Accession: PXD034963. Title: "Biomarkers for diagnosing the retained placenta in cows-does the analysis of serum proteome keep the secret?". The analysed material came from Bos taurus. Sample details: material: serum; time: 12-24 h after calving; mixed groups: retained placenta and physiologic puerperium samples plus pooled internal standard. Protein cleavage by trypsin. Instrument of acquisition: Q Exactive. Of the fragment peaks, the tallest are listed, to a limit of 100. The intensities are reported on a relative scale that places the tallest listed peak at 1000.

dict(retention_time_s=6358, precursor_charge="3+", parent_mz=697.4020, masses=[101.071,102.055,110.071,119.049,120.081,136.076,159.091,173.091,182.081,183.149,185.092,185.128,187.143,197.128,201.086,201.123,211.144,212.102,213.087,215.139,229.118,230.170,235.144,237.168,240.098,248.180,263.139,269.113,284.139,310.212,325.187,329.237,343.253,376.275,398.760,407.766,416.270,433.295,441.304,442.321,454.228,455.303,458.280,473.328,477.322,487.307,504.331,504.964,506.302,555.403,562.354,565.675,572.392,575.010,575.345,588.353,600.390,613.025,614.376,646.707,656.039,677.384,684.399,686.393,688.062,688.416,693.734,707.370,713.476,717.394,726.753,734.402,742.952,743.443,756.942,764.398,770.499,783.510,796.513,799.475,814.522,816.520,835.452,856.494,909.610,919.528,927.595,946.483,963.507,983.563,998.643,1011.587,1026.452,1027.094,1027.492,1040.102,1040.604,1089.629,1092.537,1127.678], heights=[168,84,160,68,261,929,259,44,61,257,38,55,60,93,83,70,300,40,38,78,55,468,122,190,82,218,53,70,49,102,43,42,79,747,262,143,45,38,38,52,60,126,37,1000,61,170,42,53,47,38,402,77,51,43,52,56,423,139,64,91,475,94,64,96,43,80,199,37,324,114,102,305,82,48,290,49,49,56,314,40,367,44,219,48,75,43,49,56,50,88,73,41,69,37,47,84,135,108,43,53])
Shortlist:
  (tmt)-VSALLTLAEQTGDWK(tmt) - almost certain, 99%
Error: +0.8 ppm
Bond coverage: 13 of 14
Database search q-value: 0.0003
Source protein: Apolipoprotein B (APOB, E1BNR0)
Protein positions: 1965-1979
Observed mass: 2089.184 Da
Order not shown by the fragments: L7-A8
What each peak is: 376.275 y1+, 562.354 y2+, 677.384 y3+, 734.402 y4+, 835.452 y5+, 963.507 y6+, 329.237 b1+, 416.270 b2+, 487.307 b3+, 600.390 b4+, 713.476 b5+, 814.522 b6+, 998.643 b8+, 1127.678 b9+, 946.483 y6-NH3+, 796.513 b6-H2O+, 572.392 a4+, 441.304 int. LLTL, 101.071 Q immonium, 102.055 E immonium, 159.091 W immonium, 230.170 intact tag